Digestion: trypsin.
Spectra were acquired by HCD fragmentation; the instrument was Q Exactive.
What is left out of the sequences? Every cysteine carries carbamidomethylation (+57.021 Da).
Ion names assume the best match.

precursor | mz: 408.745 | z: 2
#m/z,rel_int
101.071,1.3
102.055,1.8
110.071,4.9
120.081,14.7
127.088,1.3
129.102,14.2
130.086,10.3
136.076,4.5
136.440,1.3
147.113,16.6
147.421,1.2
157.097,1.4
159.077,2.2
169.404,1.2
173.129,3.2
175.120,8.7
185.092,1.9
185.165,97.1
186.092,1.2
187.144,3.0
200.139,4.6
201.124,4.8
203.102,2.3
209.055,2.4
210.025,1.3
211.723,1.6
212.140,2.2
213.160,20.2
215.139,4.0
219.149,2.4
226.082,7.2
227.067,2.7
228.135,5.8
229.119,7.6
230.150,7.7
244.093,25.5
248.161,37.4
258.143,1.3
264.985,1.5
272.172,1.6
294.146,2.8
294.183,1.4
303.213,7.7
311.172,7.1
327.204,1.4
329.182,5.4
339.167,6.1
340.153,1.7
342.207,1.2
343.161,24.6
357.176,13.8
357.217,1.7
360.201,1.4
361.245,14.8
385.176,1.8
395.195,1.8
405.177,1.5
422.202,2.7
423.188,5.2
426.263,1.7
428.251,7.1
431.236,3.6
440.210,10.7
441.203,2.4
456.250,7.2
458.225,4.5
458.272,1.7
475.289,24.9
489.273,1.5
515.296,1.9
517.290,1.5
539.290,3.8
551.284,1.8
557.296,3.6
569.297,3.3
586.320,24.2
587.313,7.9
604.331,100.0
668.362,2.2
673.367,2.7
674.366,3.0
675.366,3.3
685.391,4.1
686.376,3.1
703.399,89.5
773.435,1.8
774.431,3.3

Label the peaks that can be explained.
y5 604.33 | a2 185.17 | y6 703.40 | y2 248.16 | EN internal 244.09 | y4 475.29 | VEN internal 343.16 | y5-18 586.32 | b2 213.16 | y1 147.11 | y3 361.25 | y1-18 129.10 | ENL internal 357.18 | y1-17 130.09 | y2-18 230.15 | VE internal 229.12 | EN-18 internal 226.08 | b4 456.25 | NLT-18 internal 311.17 | a4 428.25 | ENL-18 internal 339.17 | NL internal 228.14 | NLT internal 329.18 | VE-28 internal 201.12 | NL-28 internal 200.14 | ENLT internal 458.23 | y6-18 685.39 | LT internal 215.14 | y6-17 686.38 | LT-28 internal 187.14 | imm. E 102.06 | b3 342.21

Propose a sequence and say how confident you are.
IVENLTK (confident, 99%)

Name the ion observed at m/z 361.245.
The ion y3 accounts for m/z 361.245: the last 3 residues (LTK), charge 1+.

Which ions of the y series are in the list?
y1, y2, y3, y4, y5 and y6.